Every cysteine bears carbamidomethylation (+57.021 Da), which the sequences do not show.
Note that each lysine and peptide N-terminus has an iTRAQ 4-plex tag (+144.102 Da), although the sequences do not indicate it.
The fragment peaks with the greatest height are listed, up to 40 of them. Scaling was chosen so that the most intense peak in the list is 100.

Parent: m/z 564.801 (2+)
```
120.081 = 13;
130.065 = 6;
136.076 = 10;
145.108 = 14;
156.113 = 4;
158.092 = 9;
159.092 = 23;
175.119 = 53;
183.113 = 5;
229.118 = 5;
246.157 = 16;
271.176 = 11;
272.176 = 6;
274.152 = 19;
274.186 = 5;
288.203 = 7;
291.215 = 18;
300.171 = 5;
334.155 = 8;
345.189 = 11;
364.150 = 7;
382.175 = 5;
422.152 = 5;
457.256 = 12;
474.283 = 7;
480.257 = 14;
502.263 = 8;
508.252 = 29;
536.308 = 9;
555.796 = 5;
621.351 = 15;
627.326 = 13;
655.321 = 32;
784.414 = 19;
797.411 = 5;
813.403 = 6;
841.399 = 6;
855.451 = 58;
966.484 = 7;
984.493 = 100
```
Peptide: EAYFWLR
P(correct): 0.99
Backbone bonds with an ion: 6 of 6
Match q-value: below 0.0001
Protein match: Dolichyl-diphosphooligosaccharide--protein glycosyltransferase subunit STT3B (Stt3b, Q3TDQ1)
Organism: Mus musculus
Stretches of unproven order: none
Matched peaks: 175.119: y1, 288.203: y2, 474.283: y3, 621.351: y4, 784.414: y5, 855.451: y6, 274.152: b1, 345.189: b2, 508.252: b3, 655.321: b4, 841.399: b5, 158.092: y1-NH3, 271.176: y2-NH3, 457.256: y3-NH3, 246.157: a1, 480.257: a3, 627.326: a4, 813.403: a5, 555.796: parent-H2O++, 272.176: int. WL-CO, 300.171: int. WL, 334.155: int. FW, 382.175: int. AYF, 120.081: imm. F, 136.076: imm. Y, 159.092: imm. W, 145.108: cleaved tag

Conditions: This sample is of Mus musculus origin. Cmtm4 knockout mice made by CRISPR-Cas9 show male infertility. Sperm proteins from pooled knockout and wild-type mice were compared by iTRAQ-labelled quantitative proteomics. Sample details: material: sperm; itraq mix: Cmtm4 knockout and wild type. Digestion was done with trypsin. Analysis was carried out on Q Exactive.